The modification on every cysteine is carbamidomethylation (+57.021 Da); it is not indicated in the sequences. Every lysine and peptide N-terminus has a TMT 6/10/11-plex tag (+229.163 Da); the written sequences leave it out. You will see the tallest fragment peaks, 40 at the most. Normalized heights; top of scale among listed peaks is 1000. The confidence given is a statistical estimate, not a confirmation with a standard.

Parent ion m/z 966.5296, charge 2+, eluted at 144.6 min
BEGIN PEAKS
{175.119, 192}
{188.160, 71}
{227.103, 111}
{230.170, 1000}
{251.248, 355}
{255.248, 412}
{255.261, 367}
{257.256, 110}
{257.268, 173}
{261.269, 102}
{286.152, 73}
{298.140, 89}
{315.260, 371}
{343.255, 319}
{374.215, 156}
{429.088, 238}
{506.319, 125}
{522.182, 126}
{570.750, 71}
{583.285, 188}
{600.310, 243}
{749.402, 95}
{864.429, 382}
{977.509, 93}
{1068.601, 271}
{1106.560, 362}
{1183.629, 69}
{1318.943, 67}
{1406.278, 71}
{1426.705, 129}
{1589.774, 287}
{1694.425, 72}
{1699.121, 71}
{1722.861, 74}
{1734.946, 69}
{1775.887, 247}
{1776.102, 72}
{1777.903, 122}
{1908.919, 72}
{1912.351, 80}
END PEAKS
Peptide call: IYGADDIELLPEAQR
Certainty: 0.90
Mods: only the fixed ones; Intensity explained: 60%; Bond coverage: 9 of 14; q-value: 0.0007; Precursor neutral mass: 1931.045 Da
Fragment annotation: 175.119 (y1) | 227.103 (int(PE)) | 230.170 (tag ion) | 286.152 (y2-17) | 298.140 (int(PEA)) | 315.260 (a1) | 343.255 (b1) | 374.215 (y3) | 506.319 (b2) | 583.285 (y5-17) | 600.310 (y5) | 749.402 (b5) | 864.429 (b6) | 977.509 (b7) | 1068.601 (y9) | 1106.560 (b8) | 1183.629 (y10) | 1426.705 (y13) | 1589.774 (y14)

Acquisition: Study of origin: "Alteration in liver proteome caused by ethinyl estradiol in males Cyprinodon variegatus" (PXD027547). Sampled organism(s): Cyprinodon variegatus. Sample conditions: run type: fraction series; material: liver; sex: male; TMT mix: 5 ethinyl estradiol 100 ng/L pools and 5 solvent control (DMSO) pools; time: 7 days exposure. The protein sample was treated with trypsin for digestion. The mass spectrometer used for acquisition was LTQ Orbitrap Elite.